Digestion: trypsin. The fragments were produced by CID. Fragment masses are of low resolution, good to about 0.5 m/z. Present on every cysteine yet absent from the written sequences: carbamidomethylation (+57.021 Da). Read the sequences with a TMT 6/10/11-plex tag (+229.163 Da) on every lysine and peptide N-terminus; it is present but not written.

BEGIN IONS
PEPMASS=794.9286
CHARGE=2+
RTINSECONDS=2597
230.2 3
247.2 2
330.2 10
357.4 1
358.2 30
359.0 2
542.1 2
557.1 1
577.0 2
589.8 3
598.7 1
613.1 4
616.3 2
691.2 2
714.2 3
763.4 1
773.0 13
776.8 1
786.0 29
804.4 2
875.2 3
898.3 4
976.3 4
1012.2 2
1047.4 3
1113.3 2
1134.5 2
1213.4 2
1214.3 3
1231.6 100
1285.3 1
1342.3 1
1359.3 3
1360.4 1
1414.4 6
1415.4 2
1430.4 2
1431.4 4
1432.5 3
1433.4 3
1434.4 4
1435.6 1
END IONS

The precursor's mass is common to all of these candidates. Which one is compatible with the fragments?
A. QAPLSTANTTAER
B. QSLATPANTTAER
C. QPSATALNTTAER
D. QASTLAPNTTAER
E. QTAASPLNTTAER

C: QPSATALNTTAER. Per candidate, the matched b and y ions number 11 for A, 11 for B, 19 for C, 11 for D and 12 for E.

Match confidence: secure, 99%
Ion assignments: a1 = 330.2, b1 = 358.2, b1+i = 359.0, b3 = 542.1, y5 = 577.0, b4 = 613.1, b5 = 714.2, precursor-18^2 = 786.0, y7 = 804.4, y8 = 875.2, b7 = 898.3, y9 = 976.3, b8 = 1012.2, y10 = 1047.4, b9 = 1113.3, y11 = 1134.5, y12 = 1231.6, b12 = 1414.4, b12+i = 1415.4